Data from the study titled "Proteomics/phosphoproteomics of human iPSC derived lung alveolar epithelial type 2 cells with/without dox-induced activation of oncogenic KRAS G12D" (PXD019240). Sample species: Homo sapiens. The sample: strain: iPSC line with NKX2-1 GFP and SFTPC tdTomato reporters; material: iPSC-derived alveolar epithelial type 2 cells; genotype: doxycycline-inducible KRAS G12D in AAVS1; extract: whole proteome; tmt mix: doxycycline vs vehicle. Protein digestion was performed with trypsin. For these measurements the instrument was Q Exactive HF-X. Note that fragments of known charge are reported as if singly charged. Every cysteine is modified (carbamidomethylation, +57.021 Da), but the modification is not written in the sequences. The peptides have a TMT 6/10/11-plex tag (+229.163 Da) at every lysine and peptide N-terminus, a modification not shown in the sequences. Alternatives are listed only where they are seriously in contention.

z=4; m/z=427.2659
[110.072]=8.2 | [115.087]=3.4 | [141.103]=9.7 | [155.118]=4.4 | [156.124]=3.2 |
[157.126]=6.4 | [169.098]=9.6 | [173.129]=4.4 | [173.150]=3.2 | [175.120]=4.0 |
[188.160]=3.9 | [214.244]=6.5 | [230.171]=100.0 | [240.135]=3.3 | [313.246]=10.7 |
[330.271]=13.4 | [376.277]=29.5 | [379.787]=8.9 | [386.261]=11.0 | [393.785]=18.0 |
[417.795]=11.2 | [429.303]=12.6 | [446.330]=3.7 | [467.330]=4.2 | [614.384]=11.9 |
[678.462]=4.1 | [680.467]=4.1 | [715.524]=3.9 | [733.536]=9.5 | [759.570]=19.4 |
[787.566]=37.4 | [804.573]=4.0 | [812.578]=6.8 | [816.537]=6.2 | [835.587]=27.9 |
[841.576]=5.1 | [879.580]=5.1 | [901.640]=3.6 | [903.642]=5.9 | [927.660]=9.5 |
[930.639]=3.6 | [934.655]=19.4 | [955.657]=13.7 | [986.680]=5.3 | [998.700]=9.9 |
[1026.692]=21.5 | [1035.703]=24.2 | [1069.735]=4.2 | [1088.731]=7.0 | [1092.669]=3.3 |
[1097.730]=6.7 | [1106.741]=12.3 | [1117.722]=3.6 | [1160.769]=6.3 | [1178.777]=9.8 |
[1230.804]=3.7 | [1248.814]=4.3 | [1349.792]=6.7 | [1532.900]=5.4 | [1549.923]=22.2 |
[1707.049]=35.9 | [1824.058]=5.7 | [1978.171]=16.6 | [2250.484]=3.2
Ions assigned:
376.277: y1 +K
1092.669: y5
614.384: b3 +RLD
230.171: cleaved tag
Rank 1: RLDKETEK
Certainty: 0.85
Modified residues: only the fixed ones
Theoretical neutral mass: 1705.0343 Da
Error: +0.1 ppm
Backbone bonds with an ion: 2 of 7
Order taken from the database: R1-D3, K4-E7